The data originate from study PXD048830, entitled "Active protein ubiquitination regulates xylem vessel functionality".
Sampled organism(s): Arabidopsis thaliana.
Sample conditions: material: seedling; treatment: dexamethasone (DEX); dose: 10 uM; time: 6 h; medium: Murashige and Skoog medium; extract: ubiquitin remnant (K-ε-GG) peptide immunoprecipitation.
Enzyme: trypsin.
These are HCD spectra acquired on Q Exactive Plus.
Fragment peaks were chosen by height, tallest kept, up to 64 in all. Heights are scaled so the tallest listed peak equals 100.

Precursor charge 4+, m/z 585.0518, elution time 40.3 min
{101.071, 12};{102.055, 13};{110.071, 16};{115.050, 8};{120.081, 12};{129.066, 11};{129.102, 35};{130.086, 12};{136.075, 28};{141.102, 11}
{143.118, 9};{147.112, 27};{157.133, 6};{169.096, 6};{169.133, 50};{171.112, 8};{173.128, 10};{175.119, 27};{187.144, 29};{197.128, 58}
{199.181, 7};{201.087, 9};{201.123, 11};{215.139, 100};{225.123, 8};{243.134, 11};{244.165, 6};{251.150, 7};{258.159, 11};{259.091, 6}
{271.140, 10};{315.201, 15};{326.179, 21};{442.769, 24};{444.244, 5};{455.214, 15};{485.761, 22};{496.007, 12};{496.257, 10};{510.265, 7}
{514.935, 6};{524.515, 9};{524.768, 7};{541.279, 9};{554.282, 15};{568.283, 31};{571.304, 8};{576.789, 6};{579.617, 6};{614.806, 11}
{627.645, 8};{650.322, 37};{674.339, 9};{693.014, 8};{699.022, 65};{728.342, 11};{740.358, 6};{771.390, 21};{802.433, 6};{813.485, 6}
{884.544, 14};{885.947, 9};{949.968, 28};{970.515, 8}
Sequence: EIPVEEVK[GG]AEEPAKTEEPAK - 0.99
Modified residues: a diglycine remnant of ubiquitin on K8 | Elemental formula: C101H165N25O38 | Monoisotopic mass: 2336.1747 Da | Mass error: +1.4 ppm | Cleavages seen: 11 of 19 | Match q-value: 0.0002 | Observed mass: 2336.178 Da
Fragment matches:
* 102.055 = a1+
* 129.102 = y1-H2O+
* 130.086 = y1-NH3+
* 141.102 = internal-PA-CO
* 147.112 = y1+
* 169.096 = internal-PA
* 169.133 = internal-PV-CO
* 197.128 = internal-PV
* 201.087 = internal-AE
* 201.123 = y2-NH3+
* 215.139 = a2+
* 225.123 = b2-H2O+
* 243.134 = b2+
* 259.091 = internal-EE
* 315.201 = y3+
* 444.244 = y4+
* 455.214 = internal-PVEE
* 485.761 = y9++
* 524.515 = y18++++
* 524.768 = y18++++ isotope
* 541.279 = y10-H2O++
* 554.282 = internal-PVEEV
* 614.806 = y11++
* 650.322 = y12++
* 674.339 = y6+
* 699.022 = y18+++
* 771.390 = y13++
* 802.433 = y7+
* 949.968 = y16++
* 970.515 = y9+